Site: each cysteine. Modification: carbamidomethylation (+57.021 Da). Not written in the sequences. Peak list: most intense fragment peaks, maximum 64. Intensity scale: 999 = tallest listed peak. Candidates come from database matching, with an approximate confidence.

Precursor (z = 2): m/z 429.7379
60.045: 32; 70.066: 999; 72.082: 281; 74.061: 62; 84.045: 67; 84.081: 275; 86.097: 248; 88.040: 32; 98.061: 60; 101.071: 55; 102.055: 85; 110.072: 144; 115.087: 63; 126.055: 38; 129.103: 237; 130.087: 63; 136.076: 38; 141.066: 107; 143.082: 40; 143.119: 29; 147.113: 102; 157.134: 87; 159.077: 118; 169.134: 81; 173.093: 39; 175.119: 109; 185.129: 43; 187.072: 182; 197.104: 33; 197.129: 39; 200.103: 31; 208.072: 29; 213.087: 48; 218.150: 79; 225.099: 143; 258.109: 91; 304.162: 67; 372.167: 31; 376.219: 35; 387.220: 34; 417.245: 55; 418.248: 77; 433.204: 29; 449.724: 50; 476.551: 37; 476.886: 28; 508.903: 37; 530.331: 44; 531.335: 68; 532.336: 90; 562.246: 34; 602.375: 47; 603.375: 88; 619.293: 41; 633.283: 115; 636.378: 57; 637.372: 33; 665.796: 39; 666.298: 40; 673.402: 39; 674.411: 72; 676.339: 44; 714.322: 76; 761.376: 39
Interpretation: ADAALAQAK
Est. probability: 99%
Runners-up: none
PTMs: none; Elemental formula: C36H63N11O13; Calculated mass: 857.4607 Da; Error: +0.7 ppm; Explained intensity: 29%; Measured neutral mass: 857.461 Da
Assignments:
* 84.05 = Q-NH3 immonium
* 84.08 = K-NH3 immonium
* 86.10 = L/I immonium
* 88.04 = D immonium
* 101.07 = Q immonium
* 129.10 = y1-H2O
* 130.09 = y1-NH3
* 147.11 = y1
* 159.08 = a2
* 187.07 = b2
* 218.15 = y2
* 258.11 = b3
* 417.25 = y4
* 530.33 = y5

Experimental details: Source species: Burkholderia sp. H5.7(2011). Sample conditions: strain: SRS-46; genome: SAMN08567954; material: cells; treatment: untreated (no uranium); dose: 0 µM uranium; time: 1 day; medium: 4 M medium with 0.04% yeast extract. The protein sample was treated with trypsin for digestion. Instrument of acquisition: Q Exactive.